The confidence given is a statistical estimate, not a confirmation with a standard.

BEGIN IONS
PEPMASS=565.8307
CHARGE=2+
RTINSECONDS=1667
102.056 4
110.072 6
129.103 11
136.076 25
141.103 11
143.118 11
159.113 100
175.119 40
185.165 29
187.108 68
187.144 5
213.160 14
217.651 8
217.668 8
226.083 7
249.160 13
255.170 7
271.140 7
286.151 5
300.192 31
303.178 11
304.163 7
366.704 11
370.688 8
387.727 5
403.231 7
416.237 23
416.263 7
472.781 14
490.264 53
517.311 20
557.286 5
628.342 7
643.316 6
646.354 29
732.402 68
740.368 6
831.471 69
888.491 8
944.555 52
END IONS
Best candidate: SVIVK(+114.04)SVER - 99%
Modified residues: a diglycine remnant of ubiquitin on K5
Calculated mass: 1129.6455 Da
Bond coverage: 7 of 8
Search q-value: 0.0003
Protein match: Protein bicaudal C homolog 1 (BICC1, Q9H694)
Protein positions: 394-402
Observed mass: 1129.647 Da
Order not shown by the fragments: S1-V2
What each peak is: 102.056 immonium E, 159.113 a_2, 175.119 y_1, 185.165 internal VI-CO, 187.108 b_2, 213.160 internal VI, 286.151 y_2-H2O, 300.192 b_3, 304.163 y_2, 366.704 y_5(2+), 403.231 y_3, 416.237 y_6(2+), 472.781 y_7(2+), 490.264 y_4, 732.402 y_5, 831.471 y_6, 944.555 y_7

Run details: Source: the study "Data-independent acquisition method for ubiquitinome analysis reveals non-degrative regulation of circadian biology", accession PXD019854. This sample is of Homo sapiens origin. Sample details: strain: U2OS; material: cells; treatment: MG132 (proteasome inhibitor); dose: 10 µM; time: 4 h; medium: DMEM with 10% fetal bovine serum; extract: diGly (K-ε-GG) antibody enrichment; fraction: pool P2. Digest: trypsin. Instrument and fragmentation method: Q Exactive, HCD.